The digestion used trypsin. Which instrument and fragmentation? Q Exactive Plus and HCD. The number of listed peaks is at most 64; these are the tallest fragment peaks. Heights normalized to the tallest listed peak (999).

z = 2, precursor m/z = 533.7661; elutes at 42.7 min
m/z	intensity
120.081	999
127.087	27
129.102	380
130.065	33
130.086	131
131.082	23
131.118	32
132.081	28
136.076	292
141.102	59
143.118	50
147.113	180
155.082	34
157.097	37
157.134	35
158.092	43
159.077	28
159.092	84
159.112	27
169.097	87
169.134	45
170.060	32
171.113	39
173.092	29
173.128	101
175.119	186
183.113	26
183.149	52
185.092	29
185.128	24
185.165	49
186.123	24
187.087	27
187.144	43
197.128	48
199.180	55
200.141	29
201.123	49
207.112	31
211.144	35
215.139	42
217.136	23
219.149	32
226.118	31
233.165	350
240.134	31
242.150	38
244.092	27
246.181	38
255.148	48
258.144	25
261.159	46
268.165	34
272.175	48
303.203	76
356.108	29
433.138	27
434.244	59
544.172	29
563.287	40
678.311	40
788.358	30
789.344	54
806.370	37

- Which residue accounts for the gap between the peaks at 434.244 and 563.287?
  The two peaks differ by 129.043; this matches glutamate (E), residue mass 129.043.

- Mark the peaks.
  147.11 y1 +K; 246.18 y2 +V; 303.20 y3 +G; 434.24 y4 +M; 563.29 y5 +E; 678.31 y6 +D; 806.37 y7 +Q; 261.16 b2 +FL; 129.10 y1-H2O; 130.09 y1-NH3; 788.36 y7-H2O; 789.34 y7-NH3; 233.17 a2; 157.10 int(GV); 242.15 int(LQ); 244.09 int(QD); 433.14 int(DEMG); 120.08 imm. F

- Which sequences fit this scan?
  FLQDEMGVK, confident